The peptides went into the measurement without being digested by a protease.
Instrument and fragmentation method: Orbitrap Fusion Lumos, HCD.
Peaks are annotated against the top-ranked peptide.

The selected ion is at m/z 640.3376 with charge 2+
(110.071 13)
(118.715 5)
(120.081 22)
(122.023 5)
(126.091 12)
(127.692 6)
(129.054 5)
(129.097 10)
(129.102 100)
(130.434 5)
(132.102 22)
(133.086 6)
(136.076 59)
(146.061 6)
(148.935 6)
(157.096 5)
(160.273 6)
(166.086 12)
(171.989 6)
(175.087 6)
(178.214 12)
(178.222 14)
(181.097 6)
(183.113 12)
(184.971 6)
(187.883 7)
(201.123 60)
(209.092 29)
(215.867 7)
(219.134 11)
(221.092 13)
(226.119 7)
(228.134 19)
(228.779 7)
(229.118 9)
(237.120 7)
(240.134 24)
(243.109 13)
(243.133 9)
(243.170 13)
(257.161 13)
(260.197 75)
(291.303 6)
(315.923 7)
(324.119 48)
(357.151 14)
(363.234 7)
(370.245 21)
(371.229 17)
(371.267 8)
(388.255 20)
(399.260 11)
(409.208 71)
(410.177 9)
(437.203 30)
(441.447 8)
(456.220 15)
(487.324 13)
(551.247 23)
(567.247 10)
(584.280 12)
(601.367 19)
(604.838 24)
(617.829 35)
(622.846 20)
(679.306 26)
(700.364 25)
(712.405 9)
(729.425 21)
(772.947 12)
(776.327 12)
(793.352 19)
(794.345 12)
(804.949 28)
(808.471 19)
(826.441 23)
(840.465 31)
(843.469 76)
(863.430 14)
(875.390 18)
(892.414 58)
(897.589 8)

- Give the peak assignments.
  {"132.10": "y1", "181.10": "a2", "209.09": "b2", "243.17": "y2-NH3", "260.20": "y2", "324.12": "b3", "357.15": "int(NQN)", "370.25": "y3-H2O", "371.23": "y3-NH3", "388.26": "y3", "409.21": "a4", "437.20": "b4", "456.22": "int(NQNV)", "487.32": "y4", "551.25": "b5", "601.37": "y5", "679.31": "b6", "712.41": "y6-NH3", "729.43": "y6", "776.33": "b7-NH3", "793.35": "b7", "826.44": "y7-NH3", "843.47": "y7", "875.39": "b8-NH3", "892.41": "b8"}

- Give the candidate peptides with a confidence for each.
  1. [Gln->pyro-Glu]-QPDINQNVQKI (confidence 99%)

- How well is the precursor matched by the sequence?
  A theoretical m/z of 640.3357 puts the error at +3.0 ppm.

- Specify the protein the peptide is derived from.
  Protein Hook homolog 1 (HOOK1, Q9UJC3), residues 575 to 585.

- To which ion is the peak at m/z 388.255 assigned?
  Ion: y3. m/z: 388.255. Corresponds to the last 3 residues (QKI), charge 1+.